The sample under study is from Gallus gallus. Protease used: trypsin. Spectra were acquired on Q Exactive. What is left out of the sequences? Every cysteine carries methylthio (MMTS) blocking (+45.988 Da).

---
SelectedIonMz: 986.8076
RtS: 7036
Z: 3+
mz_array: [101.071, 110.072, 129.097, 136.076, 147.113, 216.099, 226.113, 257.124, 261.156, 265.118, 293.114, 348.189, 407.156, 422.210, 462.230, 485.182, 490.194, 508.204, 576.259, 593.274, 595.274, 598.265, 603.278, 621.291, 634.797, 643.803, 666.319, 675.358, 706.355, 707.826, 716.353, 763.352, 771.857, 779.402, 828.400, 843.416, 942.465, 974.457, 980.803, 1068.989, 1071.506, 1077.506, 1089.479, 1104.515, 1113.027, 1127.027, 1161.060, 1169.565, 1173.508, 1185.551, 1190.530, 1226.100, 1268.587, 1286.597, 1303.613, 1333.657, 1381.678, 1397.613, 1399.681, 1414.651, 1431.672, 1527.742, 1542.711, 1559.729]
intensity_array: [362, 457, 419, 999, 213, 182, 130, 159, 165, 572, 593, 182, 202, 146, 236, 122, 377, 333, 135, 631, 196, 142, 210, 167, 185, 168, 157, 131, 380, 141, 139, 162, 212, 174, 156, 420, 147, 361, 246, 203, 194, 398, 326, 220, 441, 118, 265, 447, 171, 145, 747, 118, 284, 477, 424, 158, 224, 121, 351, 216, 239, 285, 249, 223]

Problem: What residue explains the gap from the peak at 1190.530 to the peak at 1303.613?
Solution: Measured gap 113.083 versus residue mass 113.084: a match to leucine or isoleucine (L/I).

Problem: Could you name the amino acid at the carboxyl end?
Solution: Lysine, i.e. K.

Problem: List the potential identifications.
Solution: YENTILAHENTIQQLTDMHIMNSNK 0.99

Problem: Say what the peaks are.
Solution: imm(Q) (101.071), imm(H) (110.072), imm(Y) (136.076), y1 (147.113), internal-NT (216.099), internal-QQ (257.124), y2 (261.156), a2 (265.118), b2 (293.114), y3 (348.189), b3 (407.156), y7++ (422.210), y4 (462.230), internal-TDMH (485.182), b4-H2O (490.194), b4 (508.204), y5 (593.274), b5-H2O (603.278), b5 (621.291), b11-H2O++ (634.797), b11++ (643.803), y6 (706.355), y12-NH3++ (707.826), y13-NH3++ (771.857), b14++ (828.400), y7 (843.416), b8 (942.465), y8 (974.457), prec-H2O+++ (980.803), y18-NH3++ (1068.989), b9 (1071.506), y18++ (1077.506), y9 (1089.479), y19-NH3++ (1104.515), y19++ (1113.027), b19++ (1127.027), y20-NH3++ (1161.060), y20++ (1169.565), y10-NH3 (1173.508), b10 (1185.551), y10 (1190.530), y21++ (1226.100), b11-H2O (1268.587), b11 (1286.597), y11 (1303.613), y23++ (1333.657), b12-H2O (1381.678), b12 (1399.681), y12-NH3 (1414.651), y12 (1431.672), b13 (1527.742), y13-NH3 (1542.711), y13 (1559.729)

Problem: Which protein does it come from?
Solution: Fibrinogen gamma chain (O93568), residues 122 to 146; number of other genes with the same peptide: 1.

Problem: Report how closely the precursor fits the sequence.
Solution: The m/z should be 986.8077 in theory, so the error is -0.1 ppm.